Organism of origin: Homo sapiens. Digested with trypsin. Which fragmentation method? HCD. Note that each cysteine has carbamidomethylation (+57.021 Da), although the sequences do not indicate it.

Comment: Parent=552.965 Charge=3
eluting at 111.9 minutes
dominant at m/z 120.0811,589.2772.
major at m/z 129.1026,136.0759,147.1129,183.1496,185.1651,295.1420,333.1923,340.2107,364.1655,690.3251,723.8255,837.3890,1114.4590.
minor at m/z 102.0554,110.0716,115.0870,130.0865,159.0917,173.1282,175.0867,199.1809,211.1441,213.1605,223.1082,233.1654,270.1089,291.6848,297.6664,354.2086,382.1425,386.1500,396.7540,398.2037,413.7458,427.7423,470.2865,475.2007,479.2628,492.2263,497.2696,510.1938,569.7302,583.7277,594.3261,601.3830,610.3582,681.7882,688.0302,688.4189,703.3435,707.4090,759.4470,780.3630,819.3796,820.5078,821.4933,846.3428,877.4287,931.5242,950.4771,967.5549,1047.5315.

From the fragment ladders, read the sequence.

The 3+ precursor ion, m/z 552.965, has neutral mass 1655.873 Da.

The y ladder begins at 19.018 (water plus a proton) and is read from the C-terminus:
y1 147.1129: +128.0951 = K
y3 364.1655: +217.0526 = a gap that may be C(+57.02) + G (this step gives no order)
y4 492.2263: +128.0608 = Q
y5 589.2772: +97.0509 = P
y6 690.3251: +101.0479 = T
y7 837.3890: +147.0639 = F
y8 950.4771: +113.0881 = L/I
y9 1047.5315: +97.0544 = P
Difference between MH+ and the last y ion: 609.35 = a gap of unknown composition

b ladder, starting at 1.007 for a proton, read from the N-terminus:
b? 270.1089: +269.1016 = a gap of unknown composition
b? 398.2037: +128.0948 = K
b? 497.2696: +99.0659 = V
b? 610.3582: +113.0886 = L/I
b? 707.4090: +97.0508 = P
b? 967.5549: +260.1459 = a gap that may be F + L/I (this step gives no order)

Combined: <gap 269.1016>KVLPLFTPQ<gap 217.0526>K. These steps give only the mass of each gap. Mass does not tell L from I, so L stands for either.

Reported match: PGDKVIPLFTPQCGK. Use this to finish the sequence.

269.1016 Da is PGD, whose residues add up to 269.101.
217.0526 Da is C[Carbamidomethyl]G, whose residues add up to 217.052.
The peptide's calculated mass is 1655.871 Da.

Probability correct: 0.99
Marked peaks: 120.0811: Imm-F | 129.1026: y1-H2O | 130.0865: y1-NH3 | 147.1129: y1 | 183.1496: internal-IP-CO | 185.1651: internal-VI-CO | 211.1441: internal-IP | 213.1605: internal-VI | 270.1089: b3 | 295.1420: y5++ | 354.2086: b7++ | 364.1655: y3 | 386.1500: internal-PQC | 398.2037: b4 | 475.2007: y4-NH3 | 479.2628: b5-H2O | 492.2263: y4 | 497.2696: b5 | 589.2772: y5 | 610.3582: b6 | 690.3251: y6 | 707.4090: b7 | 819.3796: y7-H2O | 837.3890: y7 | 950.4771: y8 | 967.5549: b9 | 1047.5315: y9